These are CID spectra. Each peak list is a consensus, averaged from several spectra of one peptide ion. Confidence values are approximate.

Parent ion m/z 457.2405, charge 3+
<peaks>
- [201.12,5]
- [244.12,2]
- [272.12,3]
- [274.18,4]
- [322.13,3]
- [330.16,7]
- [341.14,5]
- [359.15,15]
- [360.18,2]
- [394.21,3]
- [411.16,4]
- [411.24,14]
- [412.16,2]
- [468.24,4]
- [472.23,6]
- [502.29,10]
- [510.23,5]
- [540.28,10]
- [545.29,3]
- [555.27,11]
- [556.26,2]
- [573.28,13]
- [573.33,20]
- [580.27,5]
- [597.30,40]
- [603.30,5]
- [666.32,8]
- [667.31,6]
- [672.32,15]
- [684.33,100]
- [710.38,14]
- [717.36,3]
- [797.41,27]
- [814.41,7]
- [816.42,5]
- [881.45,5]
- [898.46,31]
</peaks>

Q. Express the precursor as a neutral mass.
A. By the relation M = (m/z − 1.00728) × 3, M is 1368.700 Da.

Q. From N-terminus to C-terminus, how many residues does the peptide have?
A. Residues: 12.

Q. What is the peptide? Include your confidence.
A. DKDITLSGEHVR (0.99)

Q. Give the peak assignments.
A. 201.12 = internal-LS | 244.12 = b2 | 274.18 = y2 | 330.16 = internal-DIT | 341.14 = b3-H2O | 359.15 = b3 | 394.21 = y3-NH3 | 411.16 = internal-SGEH | 411.24 = y3 | 412.16 = internal-SGEH isotope | 472.23 = b4 | 540.28 = y4 | 545.29 = a5 | 555.27 = b5-H2O | 556.26 = b5-NH3 | 573.28 = b5 | 580.27 = y5-NH3 | 597.30 = y5 | 666.32 = y6-H2O | 667.31 = y6-NH3 | 684.33 = y6 | 797.41 = y7 | 898.46 = y8